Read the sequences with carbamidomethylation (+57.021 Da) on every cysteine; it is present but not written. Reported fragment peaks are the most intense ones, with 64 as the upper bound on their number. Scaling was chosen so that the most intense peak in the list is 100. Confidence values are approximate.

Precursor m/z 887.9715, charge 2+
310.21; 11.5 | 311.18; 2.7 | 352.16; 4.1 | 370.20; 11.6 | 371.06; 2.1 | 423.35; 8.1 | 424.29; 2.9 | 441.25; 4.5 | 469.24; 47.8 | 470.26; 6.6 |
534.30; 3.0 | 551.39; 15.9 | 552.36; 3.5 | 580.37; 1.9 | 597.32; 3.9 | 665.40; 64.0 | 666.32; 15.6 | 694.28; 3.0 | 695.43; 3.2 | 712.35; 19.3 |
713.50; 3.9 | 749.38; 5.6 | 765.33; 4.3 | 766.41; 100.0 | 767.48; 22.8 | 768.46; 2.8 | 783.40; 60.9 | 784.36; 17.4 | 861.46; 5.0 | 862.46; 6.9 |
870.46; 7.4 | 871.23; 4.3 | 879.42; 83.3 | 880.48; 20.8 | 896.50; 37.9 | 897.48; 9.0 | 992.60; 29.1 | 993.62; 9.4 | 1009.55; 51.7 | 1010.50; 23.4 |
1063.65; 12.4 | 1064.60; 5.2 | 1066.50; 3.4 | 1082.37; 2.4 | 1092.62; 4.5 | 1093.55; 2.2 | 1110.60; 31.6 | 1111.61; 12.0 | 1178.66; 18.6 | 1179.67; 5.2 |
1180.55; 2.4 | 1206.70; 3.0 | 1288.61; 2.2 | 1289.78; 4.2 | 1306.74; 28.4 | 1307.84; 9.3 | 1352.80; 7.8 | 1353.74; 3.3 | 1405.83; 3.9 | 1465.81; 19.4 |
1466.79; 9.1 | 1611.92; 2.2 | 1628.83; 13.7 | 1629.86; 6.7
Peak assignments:
* 310.21 = y2
* 423.35 = y3
* 551.39 = y4
* 665.40 = y5
* 766.41 = y6
* 992.60 = y8
* 1063.65 = y9
* 1178.66 = y10
* 1306.74 = y11
* 1405.83 = y12
* 370.20 = b3
* 469.24 = b4
* 597.32 = b5
* 712.35 = b6
* 783.40 = b7
* 896.50 = b8
* 1009.55 = b9
* 1110.60 = b10
* 1352.80 = b12
* 1465.81 = b13
* 1628.83 = b14
* 534.30 = y4-NH3
* 749.38 = y6-NH3
* 861.46 = y7-H2O
* 862.46 = y7-NH3
* 1289.78 = y11-NH3
* 352.16 = b3-H2O
* 580.37 = b5-NH3
* 694.28 = b6-H2O
* 695.43 = b6-NH3
* 765.33 = b7-H2O
* 1092.62 = b10-H2O
* 1206.70 = b11-H2O
* 1611.92 = b14-NH3
* 441.25 = a4
* 371.06 = b3+i
* 424.29 = y3+i
* 470.26 = b4+i
* 552.36 = y4+i
* 666.32 = y5+i
* 713.50 = b6+i
* 767.48 = y6+i
* 784.36 = b7+i
* 897.48 = b8+i
* 993.62 = y8+i
* 1010.50 = b9+i
* 1064.60 = y9+i
* 1111.61 = b10+i
* 1179.67 = y10+i
* 1307.84 = y11+i
* 1353.74 = b12+i
* 1466.79 = b13+i
* 1629.86 = b14+i
Peptide call: [Formyl]-NINVQDALLTNQLYK (0.90)
Modified residues: formylation on the N-terminus
Chemical formula: C78H127N21O26
Backbone bonds with an ion: 12 of 14
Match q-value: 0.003
Neutral mass: 1773.928 Da

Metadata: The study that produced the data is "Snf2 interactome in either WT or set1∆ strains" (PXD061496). The origin of the sample is Saccharomyces cerevisiae. Recorded for this sample: material: Snf2-GFP affinity purification; extract: GFP nanobody pull-down, in-gel trypsin digest. Proteins were proteolysed with trypsin. Note that the instrument was Orbitrap Fusion. Low-resolution MS/MS; allow 0.5 m/z on fragment masses.